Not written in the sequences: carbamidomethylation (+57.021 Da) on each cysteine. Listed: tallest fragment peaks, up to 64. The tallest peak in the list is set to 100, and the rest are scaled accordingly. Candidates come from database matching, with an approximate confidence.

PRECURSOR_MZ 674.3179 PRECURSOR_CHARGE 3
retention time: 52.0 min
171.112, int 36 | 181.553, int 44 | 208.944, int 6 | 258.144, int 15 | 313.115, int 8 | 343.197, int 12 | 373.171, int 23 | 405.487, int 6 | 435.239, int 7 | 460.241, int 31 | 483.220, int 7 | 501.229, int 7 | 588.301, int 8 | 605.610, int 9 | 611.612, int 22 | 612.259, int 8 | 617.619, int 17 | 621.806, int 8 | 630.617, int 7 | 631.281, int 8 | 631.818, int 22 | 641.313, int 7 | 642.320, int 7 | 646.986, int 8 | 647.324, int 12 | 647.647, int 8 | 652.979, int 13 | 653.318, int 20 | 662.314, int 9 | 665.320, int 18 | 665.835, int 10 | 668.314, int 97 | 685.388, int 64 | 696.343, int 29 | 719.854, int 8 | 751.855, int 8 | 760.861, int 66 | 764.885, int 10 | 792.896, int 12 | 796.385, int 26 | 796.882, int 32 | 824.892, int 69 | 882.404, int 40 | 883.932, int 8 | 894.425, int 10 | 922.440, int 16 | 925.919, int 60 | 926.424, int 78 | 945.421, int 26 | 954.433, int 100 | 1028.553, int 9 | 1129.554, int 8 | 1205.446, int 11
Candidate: LGSDGAEESM(ox)ETLPKPSEK, very high, 99%
Intensity explained: 75%
Protein: Nucleolar RNA helicase 2 (Ddx21, Q9JIK5)
Protein positions: 11-29
Organism: Mus musculus
Residues the ladder does not order: E11-L13, P14-K15, P16-K19
Peak labels: {"y18^2": 954.433, "p-H2O^3": 668.314, "y17^2 isotope": 926.424, "y15^2": 824.892, "y13^2": 760.861, "y6": 685.388, "y17^2": 925.919, "y16^2": 882.404, "b2": 171.112, "y14^2 isotope": 796.882, "y4": 460.241, "y12^2": 696.343, "y14^2": 796.385, "y18-H2O^2": 945.421, "b4": 373.171, "y11^2": 631.818, "y17^3": 617.619, "b3": 258.144, "y6^2": 343.197, "y15-CH4SO^2": 792.896, "y9": 1028.553, "y13-H2O^2": 751.855, "b7-H2O": 612.259, "y10^2": 588.301, "b6": 501.229, "b6-H2O": 483.220}

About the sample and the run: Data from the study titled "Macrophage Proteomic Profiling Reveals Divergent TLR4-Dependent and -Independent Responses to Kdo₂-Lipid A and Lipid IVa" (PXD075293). Source organism: Mus musculus. Conditions of this sample: strain: immortalized bone-marrow-derived macrophages (iBMDM); material: cells; genotype: wild type; treatment: Pam3CSK4 priming then transfected Kdo2-lipid A (double stimulation); time: 6 h priming then 24 h transfection. Digest: trypsin. The fragmentation method was HCD, and the measurements were made on LTQ Orbitrap Elite.